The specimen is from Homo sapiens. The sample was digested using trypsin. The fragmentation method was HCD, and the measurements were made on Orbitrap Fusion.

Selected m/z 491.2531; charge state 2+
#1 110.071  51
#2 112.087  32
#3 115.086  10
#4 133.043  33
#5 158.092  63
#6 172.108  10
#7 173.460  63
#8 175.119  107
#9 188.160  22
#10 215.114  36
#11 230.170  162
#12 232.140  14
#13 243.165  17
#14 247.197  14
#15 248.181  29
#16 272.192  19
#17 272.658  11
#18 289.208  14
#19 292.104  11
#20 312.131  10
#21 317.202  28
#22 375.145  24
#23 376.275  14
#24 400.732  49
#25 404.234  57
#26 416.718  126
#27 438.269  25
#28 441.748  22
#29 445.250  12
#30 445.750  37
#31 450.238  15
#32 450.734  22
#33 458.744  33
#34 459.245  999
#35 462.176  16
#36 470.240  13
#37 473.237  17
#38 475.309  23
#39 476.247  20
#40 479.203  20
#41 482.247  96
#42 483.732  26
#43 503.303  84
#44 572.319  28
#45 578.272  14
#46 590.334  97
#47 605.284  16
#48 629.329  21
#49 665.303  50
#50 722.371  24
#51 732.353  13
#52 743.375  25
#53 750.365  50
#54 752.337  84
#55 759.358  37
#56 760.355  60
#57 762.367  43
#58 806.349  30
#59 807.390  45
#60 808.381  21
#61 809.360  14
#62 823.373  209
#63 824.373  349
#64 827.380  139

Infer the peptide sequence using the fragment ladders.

The precursor at m/z 491.2531, charge 2+, has a neutral mass of 980.492 Da.

With water plus a proton (19.018) as the starting point, the y ladder from the C-terminus reads:
y1 175.119: +156.101 = R
y2 232.140: +57.021 = G
y4 479.203: +247.063 = possibly C(+57.02) + S (order not shown)
y5 578.272: +99.069 = V
y6 665.303: +87.031 = S
Last y -> MH+ (whole peptide): 316.20 = S with the terminal +229.16

b series read N-terminus first; origin at a proton (1.007):
b1 317.202: +316.195 = S with the terminal +229.16
b2 404.234: +87.032 = S
b3 503.303: +99.069 = V
b4 590.334: +87.031 = S
b5 750.365: +160.031 = C(+57.02)
b6 807.390: +57.025 = G
Gap from the last b ion to MH+ - H2O: 156.10 = R

Calculated mass 980.491 Da; matched peptide [TMT6plex]-SSVSC[Carbamidomethyl]GR.

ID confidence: 0.99
Annotation:
y1+: 175.119
y2+: 232.140
y4+: 479.203
y5+: 578.272
y6+: 665.303
b1+: 317.202
b2+: 404.234
b3+: 503.303
b4+: 590.334
b5+: 750.365
b6+: 807.390
y1-NH3+: 158.092
y2-NH3+: 215.114
y3-NH3+: 375.145
y4-NH3+: 462.176
b4-H2O+: 572.319
b5-H2O+: 732.353
a1+: 289.208
a3+: 475.309
a5+: 722.371
precursor-H2O++: 482.247
imm R-NH3: 112.087
imm C(cam): 133.043
tag ion: 230.170